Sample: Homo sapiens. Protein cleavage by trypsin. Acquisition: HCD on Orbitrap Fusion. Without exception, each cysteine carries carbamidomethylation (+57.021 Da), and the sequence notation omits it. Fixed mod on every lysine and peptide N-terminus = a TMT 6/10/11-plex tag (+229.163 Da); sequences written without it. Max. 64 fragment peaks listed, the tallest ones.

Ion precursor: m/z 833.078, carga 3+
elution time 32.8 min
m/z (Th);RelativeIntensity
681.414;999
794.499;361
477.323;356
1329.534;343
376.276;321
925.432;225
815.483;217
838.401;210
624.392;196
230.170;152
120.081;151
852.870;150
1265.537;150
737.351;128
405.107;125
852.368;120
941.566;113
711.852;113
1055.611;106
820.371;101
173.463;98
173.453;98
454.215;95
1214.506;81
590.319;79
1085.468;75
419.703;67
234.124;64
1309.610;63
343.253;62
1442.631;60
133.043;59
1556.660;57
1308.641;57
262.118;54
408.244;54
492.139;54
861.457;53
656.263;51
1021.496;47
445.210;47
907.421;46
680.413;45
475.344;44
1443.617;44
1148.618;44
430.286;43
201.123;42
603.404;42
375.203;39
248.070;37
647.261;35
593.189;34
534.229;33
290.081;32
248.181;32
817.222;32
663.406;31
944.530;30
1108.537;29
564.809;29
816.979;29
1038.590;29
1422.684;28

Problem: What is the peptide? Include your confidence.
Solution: LSCM(+15.99)TSCEDINFLGFTK (0.99)

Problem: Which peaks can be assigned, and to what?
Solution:
120.081 → immonium F
133.043 → immonium C(cam)
230.170 → intact tag
234.124 → int. NF-CO
248.070 → int. SC
262.118 → int. NF
290.081 → int. CE
343.253 → b1
375.203 → int. INF
376.276 → y1
405.107 → int. CED
430.286 → b2
477.323 → y2
492.139 → int. SCED
590.319 → b3
624.392 → y3
663.406 → y4-H2O
681.414 → y4
737.351 → b4
794.499 → y5
838.401 → b5
907.421 → b6-H2O
925.432 → b6
941.566 → y6
1038.590 → y7-NH3
1055.611 → y7
1085.468 → b7
1214.506 → b8
1265.537 → b9-CH4SO
1329.534 → b9
1556.660 → b11